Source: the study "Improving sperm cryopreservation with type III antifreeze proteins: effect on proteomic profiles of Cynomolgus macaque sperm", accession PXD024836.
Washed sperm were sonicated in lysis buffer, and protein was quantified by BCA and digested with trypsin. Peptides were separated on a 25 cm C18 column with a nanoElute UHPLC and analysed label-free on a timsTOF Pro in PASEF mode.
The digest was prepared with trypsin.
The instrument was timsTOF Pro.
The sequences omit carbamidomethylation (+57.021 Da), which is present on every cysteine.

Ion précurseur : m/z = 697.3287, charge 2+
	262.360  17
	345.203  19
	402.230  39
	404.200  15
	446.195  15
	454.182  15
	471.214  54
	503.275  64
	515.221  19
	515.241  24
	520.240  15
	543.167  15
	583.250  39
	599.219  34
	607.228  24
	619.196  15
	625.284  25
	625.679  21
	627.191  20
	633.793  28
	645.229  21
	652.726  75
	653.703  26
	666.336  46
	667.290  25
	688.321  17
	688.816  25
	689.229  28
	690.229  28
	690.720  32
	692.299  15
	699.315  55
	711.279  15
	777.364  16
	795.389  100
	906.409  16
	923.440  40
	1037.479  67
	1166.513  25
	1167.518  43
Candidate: AGVENQEYTGPTK (99%)
Modified residues: none | Chemical formula: C59H92N16O23 | Monoisotopic mass: 1392.6521 Da | Matched intensity: 45% | Cleavages seen: 8 of 12 | Neutral mass: 1392.643 Da | Residues the ladder does not order: A1-V3, P11-K13
Interpreted peaks:
795.389 y7
1037.479 y9
503.275 y5
471.214 b5
666.336 y6
923.440 y8
402.230 y4
688.816 prec-17^2+
1166.513 y10
345.203 y3
688.321 prec-18^2+
777.364 y7-18
906.409 y8-17
454.182 b5-17
711.279 b7-17